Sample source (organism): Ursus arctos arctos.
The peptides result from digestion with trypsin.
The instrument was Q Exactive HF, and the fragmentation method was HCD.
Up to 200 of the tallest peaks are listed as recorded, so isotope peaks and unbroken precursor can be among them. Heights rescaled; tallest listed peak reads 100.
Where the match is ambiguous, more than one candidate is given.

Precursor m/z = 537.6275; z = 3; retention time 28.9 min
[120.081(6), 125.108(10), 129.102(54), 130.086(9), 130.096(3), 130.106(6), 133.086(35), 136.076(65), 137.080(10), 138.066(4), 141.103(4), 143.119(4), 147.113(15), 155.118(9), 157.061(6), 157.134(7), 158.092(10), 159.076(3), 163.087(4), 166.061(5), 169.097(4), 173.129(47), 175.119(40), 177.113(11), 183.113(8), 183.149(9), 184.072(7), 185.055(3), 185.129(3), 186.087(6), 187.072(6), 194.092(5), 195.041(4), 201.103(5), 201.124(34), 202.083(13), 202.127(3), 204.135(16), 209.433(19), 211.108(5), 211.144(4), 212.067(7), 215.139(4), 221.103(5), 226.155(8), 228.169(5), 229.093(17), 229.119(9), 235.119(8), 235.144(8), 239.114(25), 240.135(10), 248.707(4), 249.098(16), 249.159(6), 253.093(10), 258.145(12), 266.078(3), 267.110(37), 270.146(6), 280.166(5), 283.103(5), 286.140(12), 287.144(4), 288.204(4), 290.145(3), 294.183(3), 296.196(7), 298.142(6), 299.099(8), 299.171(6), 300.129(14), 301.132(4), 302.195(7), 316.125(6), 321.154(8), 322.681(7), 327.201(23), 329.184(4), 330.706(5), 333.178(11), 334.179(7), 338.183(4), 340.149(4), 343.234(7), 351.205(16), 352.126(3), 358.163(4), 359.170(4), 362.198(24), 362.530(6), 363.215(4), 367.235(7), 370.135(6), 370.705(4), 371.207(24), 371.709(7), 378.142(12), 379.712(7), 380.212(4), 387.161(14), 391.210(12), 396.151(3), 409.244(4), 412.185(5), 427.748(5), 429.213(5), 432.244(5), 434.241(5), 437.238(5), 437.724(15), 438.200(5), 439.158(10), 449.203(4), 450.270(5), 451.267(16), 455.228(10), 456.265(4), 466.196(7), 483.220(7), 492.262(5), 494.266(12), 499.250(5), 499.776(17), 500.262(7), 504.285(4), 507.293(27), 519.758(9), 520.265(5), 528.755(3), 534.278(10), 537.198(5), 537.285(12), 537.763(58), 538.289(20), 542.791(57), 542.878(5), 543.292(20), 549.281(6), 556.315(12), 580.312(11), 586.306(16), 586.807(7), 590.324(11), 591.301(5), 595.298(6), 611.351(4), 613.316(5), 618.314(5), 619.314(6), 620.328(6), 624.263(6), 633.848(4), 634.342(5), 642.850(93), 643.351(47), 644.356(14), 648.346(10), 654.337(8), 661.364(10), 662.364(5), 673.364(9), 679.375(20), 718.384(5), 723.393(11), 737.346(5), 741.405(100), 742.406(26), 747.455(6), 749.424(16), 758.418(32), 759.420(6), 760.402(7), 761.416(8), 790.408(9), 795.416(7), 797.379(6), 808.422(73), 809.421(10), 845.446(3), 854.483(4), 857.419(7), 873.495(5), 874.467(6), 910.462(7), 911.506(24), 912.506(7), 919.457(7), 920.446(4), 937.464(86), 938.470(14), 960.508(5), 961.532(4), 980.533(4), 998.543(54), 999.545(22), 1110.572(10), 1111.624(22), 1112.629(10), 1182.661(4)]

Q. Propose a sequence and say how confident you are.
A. LSNNALSGLPHGVFGK
Match confidence: secure
Competing matches: none

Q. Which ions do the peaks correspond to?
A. 741.405: y7; 129.102: y1-H2O; 998.543: y10; 173.129: a2; 201.124: b2; 507.293: y5; 742.406: y7 isotope; 911.506: y9; 371.207: y7(2+); 999.545: y10 isotope; 1111.624: y11; 499.776: y10(2+); 351.205: y3; 204.135: y2; 147.113: y1; 300.129: NNA internal; 387.161: SNNA internal; 391.210: PHGV internal; 556.315: y11(2+); 258.145: LSG internal; 240.135: LSG-H2O internal; 1112.629: y11 isotope; 130.086: y1-NH3; 183.113: b2-H2O; 322.681: y6(2+); 371.709: y7(2+) isotope; 483.220: b5-NH3; 912.506: y9 isotope; 130.106: y1-H2O isotope; 120.081: imm(F); 298.142: b3-NH3; 595.298: PHGVFG internal; 299.171: NAL internal; 316.125: SNN internal; 450.270: y4; 429.213: b4; 412.185: b4-NH3; 427.748: y8(2+); 854.483: y8; 1182.661: y12; 456.265: y9(2+); 980.533: y10-H2O; 329.184: ALSG internal; 301.132: NNA internal isotope; 202.127: b2 isotope

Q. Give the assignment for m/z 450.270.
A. The ion y4 gives the peak at m/z 450.270; it corresponds to the last 4 residues (VFGK), charge 1+.

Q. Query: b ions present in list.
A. b2 and b4.

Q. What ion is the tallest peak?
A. m/z 741.405: y7, the last 7 residues (PHGVFGK), charge 1+.

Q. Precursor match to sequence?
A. Calc. m/z 537.6265, error +1.9 ppm.